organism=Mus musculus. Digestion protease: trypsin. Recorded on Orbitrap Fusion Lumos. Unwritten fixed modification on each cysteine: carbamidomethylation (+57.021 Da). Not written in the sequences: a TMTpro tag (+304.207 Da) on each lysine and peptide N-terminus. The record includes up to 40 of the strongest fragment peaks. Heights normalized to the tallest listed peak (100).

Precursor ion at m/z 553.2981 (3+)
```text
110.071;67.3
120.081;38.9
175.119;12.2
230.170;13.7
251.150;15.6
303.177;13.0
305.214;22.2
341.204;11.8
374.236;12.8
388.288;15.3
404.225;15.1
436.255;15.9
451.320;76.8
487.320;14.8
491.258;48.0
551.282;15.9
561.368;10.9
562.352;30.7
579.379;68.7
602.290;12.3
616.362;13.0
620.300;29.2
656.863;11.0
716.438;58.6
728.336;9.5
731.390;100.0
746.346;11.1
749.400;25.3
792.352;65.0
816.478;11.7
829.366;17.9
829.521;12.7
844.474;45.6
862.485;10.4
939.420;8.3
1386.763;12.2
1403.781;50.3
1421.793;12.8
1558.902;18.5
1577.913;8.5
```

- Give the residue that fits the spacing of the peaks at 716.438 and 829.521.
  Measured gap 113.083 versus residue mass 113.084: a match to leucine or isoleucine (L/I).

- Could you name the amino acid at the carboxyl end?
  Residue: lysine (K).

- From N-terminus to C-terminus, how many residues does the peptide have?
  The peptide has 8 residues.

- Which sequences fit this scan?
  1. S(ph)LEDLHQK (high)

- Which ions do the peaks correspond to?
  110.071,imm H
251.150,internal-LH
305.214,tag ion
451.320,y1
487.320,b2-98
561.368,y2-18
562.352,y2-17
579.379,y2
616.362,b3-98
716.438,y3
731.390,b4-98
829.366,b4
829.521,y4
844.474,b5-98

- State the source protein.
  Unconventional myosin-IXa (Myo9a, Q8C170), residues 1259 to 1266.

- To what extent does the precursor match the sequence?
  Theory gives m/z 553.2984; the error is then -0.5 ppm.

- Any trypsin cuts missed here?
  Zero.